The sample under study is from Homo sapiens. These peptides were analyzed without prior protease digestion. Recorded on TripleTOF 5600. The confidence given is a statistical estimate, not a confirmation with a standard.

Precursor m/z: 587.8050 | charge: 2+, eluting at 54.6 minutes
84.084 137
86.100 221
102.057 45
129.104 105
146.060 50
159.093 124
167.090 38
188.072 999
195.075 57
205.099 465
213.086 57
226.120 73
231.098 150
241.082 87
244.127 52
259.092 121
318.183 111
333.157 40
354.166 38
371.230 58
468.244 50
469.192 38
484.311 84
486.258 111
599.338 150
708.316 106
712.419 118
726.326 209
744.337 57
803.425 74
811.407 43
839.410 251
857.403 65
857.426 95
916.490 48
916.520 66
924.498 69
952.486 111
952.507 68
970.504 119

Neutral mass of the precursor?
That works out to 1173.595 Da: (m/z − 1.00728) × 2.

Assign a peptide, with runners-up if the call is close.
EELDKELLW
Probability correct: 0.99

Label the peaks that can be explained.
[(205.099, "y1"), (839.410, "b7-18"), (726.326, "b6-18"), (231.098, "a2"), (159.093, "immonium W"), (259.092, "b2"), (970.504, "b8"), (486.258, "internal ELDK"), (318.183, "y2"), (857.426, "b7"), (241.082, "b2-18"), (484.311, "internal KELL"), (803.425, "y6"), (952.507, "b8-18"), (916.520, "y7"), (371.230, "internal KEL"), (744.337, "b6"), (244.127, "internal DK"), (469.192, "b4-18"), (354.166, "b3-18")]

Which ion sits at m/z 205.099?
m/z 205.099 is labelled y1, which refers to the last residue (W), charge 1+.

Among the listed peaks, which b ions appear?
b2, b6, b7 and b8.

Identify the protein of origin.
Proteasome activator complex subunit 4 (PSME4, Q14997), residues 667 to 675.

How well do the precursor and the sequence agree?
From the calculated m/z, 587.8032, an error of +3.1 ppm follows.